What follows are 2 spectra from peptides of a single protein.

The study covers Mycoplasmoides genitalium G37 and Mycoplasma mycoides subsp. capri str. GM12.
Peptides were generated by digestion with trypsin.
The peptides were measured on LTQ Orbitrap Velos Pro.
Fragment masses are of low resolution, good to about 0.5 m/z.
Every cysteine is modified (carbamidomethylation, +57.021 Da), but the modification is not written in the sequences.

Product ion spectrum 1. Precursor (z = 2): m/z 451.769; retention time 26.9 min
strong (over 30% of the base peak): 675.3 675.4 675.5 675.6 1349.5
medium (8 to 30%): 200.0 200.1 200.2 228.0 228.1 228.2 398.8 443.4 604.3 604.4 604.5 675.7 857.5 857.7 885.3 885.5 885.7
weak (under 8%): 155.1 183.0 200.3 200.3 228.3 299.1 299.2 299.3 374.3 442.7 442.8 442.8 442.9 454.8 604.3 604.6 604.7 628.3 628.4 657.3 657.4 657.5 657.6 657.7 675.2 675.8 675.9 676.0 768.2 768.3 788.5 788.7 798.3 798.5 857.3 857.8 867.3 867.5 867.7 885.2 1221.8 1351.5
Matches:
1) NIATEVKK, probability 95%
Peak labels: a2 (200.1); b2 (228.1); b3 (299.2); y3 (374.3); parent-H2O++ (442.8); y5 (604.4); b6 (628.4); y6-H2O (657.5); y6 (675.5); y7 (788.5)

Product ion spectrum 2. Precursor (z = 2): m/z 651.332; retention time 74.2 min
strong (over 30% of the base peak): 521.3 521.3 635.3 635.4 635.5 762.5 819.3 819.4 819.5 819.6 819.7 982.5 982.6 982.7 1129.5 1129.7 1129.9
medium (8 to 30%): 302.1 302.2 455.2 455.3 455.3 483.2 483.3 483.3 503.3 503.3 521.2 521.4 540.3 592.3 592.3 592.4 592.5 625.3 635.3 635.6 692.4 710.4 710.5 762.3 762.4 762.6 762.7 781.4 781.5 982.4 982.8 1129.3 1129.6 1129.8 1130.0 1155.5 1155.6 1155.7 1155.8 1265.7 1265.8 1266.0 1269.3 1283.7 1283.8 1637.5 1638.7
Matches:
1) ATFYGIGACLTK, probability 99%
Peak labels: b3-H2O (302.2); a4 (455.3); b4 (483.3); y4-H2O (503.3); y4 (521.3); b5 (540.3); y5 (592.3); b6-H2O (635.4); b7-H2O (692.4); b7 (710.4); y7 (762.5); b8 (781.4); y8 (819.5); y9 (982.6); y10 (1129.7); b11 (1155.6)

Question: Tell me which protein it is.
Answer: L-lactate dehydrogenase (ldh, P62054, Mycoplasma mycoides).

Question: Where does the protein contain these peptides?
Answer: NIATEVKK (105-112), ATFYGIGACLTK (231-242).

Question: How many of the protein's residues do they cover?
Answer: 20/318 residues (6%).